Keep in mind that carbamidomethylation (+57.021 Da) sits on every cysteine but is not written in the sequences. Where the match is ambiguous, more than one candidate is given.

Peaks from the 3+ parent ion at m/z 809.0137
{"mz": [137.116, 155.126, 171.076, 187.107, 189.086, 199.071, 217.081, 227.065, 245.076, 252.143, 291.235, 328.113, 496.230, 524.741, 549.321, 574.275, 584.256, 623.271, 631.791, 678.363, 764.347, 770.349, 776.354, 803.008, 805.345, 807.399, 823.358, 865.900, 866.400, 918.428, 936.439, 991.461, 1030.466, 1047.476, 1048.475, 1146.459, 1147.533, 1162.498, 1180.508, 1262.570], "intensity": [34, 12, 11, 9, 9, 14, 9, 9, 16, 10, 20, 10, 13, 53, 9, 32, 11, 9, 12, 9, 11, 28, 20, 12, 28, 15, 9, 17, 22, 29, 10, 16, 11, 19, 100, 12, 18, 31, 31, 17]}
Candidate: ESEDK[Label:13C(6)15N(2)]PEIEDVGS[Phospho]DEEEEK[Label:13C(6)15N(2)]K[Label:13C(6)15N(2)]
Assignment confidence: almost certain, 99%
Other contenders: n/a
Calculated mass: 2424.0167 Da; Backbone bonds with an ion: 10 of 19; Neutral mass: 2424.019 Da; Order taken from the database: E1-S2, E3-E7, E9-D10, G12-D14
What each peak is: 155.126 is y1, 291.235 is y2, 549.321 is y4, 678.363 is y5, 807.399 is y6, 1146.459 is y9, 623.271 is y10 2+, 217.081 is b2, 823.358 is b7, 936.439 is b8, 1180.508 is b10, 137.116 is y1-H2O, 991.461 is y8-H3PO4, 496.230 is y8-H3PO4 2+, 1147.533 is y10-H3PO4, 574.275 is y10-H3PO4 2+, 865.900 is y15-H3PO4 2+, 199.071 is b2-H2O, 328.113 is b3-H2O, 805.345 is b7-H2O, 918.428 is b8-H2O, 1047.476 is b9-H2O, 1162.498 is b10-H2O, 1262.570 is b11-NH3, 189.086 is a2, 776.354 is precursor-H3PO4 3+, 803.008 is precursor-H2O 3+, 227.065 is int ED-H2O, 245.076 is int ED, 252.143 is int DK[Label:13C(6)15N(2)], 584.256 is int PEIED, 866.400 is y15-H3PO4 2+ 13C

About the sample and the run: The sample was prepared from Homo sapiens. MS instrument: Orbitrap Fusion.